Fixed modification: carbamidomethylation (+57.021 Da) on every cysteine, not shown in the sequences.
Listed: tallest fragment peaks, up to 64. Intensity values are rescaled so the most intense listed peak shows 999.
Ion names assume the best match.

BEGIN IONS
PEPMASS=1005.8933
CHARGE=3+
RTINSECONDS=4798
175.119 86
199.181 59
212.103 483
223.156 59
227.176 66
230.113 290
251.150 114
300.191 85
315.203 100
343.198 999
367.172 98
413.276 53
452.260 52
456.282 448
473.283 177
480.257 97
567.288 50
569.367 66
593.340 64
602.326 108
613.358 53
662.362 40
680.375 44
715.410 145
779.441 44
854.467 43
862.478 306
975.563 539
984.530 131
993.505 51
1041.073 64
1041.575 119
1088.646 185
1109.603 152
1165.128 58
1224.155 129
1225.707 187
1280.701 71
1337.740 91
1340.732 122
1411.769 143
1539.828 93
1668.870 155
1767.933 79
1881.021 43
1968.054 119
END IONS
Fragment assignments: 175.119 is y1; 199.181 is int(LL-CO); 212.103 is b2-H2O; 223.156 is int(HL-CO); 227.176 is int(LL); 230.113 is b2; 251.150 is int(HL); 300.191 is int(SLV); 315.203 is a3; 343.198 is b3; 367.172 is int(TQH); 413.276 is int(LSLV); 456.282 is b4; 473.283 is y5; 480.257 is int(ITQH); 569.367 is b5; 602.326 is y6; 613.358 is y11(2+); 662.362 is y12-NH3(2+); 715.410 is y7; 862.478 is y8; 975.563 is y9; 984.530 is y18(2+); 1041.073 is y19(2+); 1041.575 is y19(2+)+i; 1088.646 is y10; 1109.603 is y20(2+); 1165.128 is y21-NH3(2+); 1224.155 is y22(2+); 1225.707 is y11; 1280.701 is y23(2+); 1340.732 is y12; 1411.769 is y13; 1539.828 is y14; 1668.870 is y15; 1767.933 is y16; 1881.021 is y17; 1968.054 is y18
Best match: [+43.0058]-SVLLITQHLSLVEQADHILFLEGGAIR 0.99
Mods: carbamylation on the N-terminus
Molecular formula: C136H223N37O40
Monoisotopic mass: 3014.6553 Da
Bond coverage: 21 of 26
Source protein: Antigen peptide transporter 1 (TAP1, Q03518)
Position in protein: 695-721
Species: Homo sapiens
Observed mass: 3014.658 Da
Order taken from the database: S1-V2, T6-Q7, G23-I26

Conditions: Source organism: Homo sapiens. Experimental condition: clinical group: histologically normal; time: adult; material: CD4+ T cells; extract: basic reversed-phase peptide fractionation; method: basic reversed-phase fractionation, LTQ Orbitrap Elite; fraction: 02. The digestion used trypsin. Fragmentation was done with HCD.